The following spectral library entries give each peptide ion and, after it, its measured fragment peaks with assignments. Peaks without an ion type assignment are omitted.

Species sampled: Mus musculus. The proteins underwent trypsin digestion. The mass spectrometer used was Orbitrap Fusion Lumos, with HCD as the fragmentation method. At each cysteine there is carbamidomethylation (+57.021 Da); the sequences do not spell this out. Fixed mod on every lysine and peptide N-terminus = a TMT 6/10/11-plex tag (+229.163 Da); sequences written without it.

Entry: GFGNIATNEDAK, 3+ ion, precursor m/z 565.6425
> "605.325","100" b4
> "447.313","30" y2
> "718.408","26" b5
> "562.340","23" y3
> "376.276","19" y1
> "690.414","18" a5
> "789.445","14" b6
> "577.330","12" a4
> "491.282","11" b3
> "691.382","10" y4
> "230.170","10" cleaved tag
> "805.425","8" y5
> "906.472","7" y6
> "434.260","6" b2
> "673.373","5" y4-H2O
> "889.446","4" y6-NH3
> "788.398","4" y5-NH3
> "216.098","3" int TN
> "890.493","3" b7
> "872.482","3" b7-H2O
> "761.450","2" a6
> "287.192","2" b1
> "406.265","2" a2
> "226.082","2" int NE-H2O
> "244.093","2" int NE
> "960.483","1" y7-NH3
> "544.330","1" y3-H2O
> "977.510","1" y7
How sure: 0.99

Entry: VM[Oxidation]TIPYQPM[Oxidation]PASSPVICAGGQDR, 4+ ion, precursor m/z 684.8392
> "690.405","100" b4
> "763.315","82" y7
> "532.247","61" y5
> "175.118","54" y1
> "603.284","53" y6
> "1078.580","48" b7
> "230.170","39" cleaved tag
> "577.322","39" b3
> "876.398","34" y8
> "626.407","28" b4-CH4SO
> "389.181","24" int PYQ
> "1014.581","21" b7-CH4SO
> "662.411","21" a4
> "136.075","19" imm. Y
> "1072.520","19" y10
> "950.522","19" b6
> "476.273","15" b2
How sure: 0.99